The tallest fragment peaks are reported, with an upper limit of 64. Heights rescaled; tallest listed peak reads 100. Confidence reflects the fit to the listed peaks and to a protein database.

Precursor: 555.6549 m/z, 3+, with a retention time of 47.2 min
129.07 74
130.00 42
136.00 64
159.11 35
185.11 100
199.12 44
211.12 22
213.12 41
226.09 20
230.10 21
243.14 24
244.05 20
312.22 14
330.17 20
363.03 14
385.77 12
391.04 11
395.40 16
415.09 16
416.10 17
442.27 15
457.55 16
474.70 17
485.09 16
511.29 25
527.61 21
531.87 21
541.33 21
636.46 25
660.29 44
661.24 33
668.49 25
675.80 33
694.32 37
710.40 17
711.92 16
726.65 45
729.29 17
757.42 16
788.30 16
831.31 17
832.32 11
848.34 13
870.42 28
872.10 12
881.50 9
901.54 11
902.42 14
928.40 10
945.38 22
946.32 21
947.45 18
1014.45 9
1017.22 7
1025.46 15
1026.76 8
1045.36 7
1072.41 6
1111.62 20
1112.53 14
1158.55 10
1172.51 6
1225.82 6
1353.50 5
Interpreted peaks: y6 at 660.29 | y7 at 788.30 | y8 at 901.54 | y9 at 1014.45 | y10 at 1111.62 | y13++ at 711.92 | b2 at 243.14 | y3-NH3 at 312.22 | b2-NH3 at 226.09 | Y immonium at 136.00 | y10 M+1 at 1112.53
Candidate: NQTPLPLIKPYAGPR (very likely)
Modified residues: none
Monoisotopic mass: 1663.9410 Da
Matched intensity: 18%
Cleavages seen: 6 of 14

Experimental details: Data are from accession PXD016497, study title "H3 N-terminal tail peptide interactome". Sample origin: Xenopus laevis. Sample details: material: egg extract; extract: biotinylated H3.3 N-terminal tail peptide pull-down, streptavidin beads. Digest: trypsin. For these measurements the instrument was Orbitrap Fusion and fragmentation was done by HCD. Fragment tolerance: 0.5 m/z.